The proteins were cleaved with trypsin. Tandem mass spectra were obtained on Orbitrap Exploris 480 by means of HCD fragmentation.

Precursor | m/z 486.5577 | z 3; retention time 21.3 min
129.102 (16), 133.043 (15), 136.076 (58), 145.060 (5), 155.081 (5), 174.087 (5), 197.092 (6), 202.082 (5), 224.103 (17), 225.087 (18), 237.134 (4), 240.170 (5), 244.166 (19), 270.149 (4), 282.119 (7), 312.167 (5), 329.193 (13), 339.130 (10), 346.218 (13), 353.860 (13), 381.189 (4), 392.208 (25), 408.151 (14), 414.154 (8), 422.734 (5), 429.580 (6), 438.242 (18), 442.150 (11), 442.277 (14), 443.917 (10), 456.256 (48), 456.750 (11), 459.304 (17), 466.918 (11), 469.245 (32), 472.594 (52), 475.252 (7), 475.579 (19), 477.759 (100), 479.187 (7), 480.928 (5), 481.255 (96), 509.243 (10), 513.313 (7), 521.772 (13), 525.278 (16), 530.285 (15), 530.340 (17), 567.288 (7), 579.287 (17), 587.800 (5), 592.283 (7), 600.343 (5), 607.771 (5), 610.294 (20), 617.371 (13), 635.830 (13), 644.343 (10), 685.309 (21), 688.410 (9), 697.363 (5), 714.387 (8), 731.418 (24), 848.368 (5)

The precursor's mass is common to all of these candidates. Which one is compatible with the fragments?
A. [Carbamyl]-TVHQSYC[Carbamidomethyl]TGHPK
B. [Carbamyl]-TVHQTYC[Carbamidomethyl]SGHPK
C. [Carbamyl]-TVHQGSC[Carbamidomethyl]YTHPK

Answer: B
Per candidate, the matched b and y ions number 7 for A, 10 for B and 5 for C.

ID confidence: fairly confident, 85%
Fragment matches: y1-H2O (129.102), imm. C(cam) (133.043), imm. Y (136.076), b1 (145.060), y2 (244.166), b3 (381.189), y4 (438.242), a4 (481.255), b4 (509.243), y5 (525.278), b5-H2O (592.283), y10++ (607.771), b5 (610.294), y6 (685.309), y7 (848.368)